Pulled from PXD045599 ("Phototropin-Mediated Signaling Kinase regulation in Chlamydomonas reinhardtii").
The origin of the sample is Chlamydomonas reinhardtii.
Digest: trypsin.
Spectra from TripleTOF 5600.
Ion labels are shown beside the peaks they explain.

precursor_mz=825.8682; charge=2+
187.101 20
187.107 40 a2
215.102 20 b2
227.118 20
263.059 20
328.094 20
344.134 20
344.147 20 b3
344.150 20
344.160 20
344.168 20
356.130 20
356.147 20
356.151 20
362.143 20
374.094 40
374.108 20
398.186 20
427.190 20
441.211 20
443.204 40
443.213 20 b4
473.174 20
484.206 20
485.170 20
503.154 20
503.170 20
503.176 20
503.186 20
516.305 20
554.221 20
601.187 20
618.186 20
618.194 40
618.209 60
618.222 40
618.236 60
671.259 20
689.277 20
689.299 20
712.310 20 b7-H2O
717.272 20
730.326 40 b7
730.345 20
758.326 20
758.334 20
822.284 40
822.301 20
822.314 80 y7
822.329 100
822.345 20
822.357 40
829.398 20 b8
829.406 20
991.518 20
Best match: DVEVTEGVPEEM(ox)DVS (90%)
Elemental formula: C67H107N15O31S
Mass error: +14.6 ppm
Protein: Proteasome subunit beta (CHLRE_10g424400v5, A8ICB3)
Position in protein: 256-270
Taxon: Chlamydomonas reinhardtii
Order not shown by the fragments: D1-V2, T5-G7, P9-S15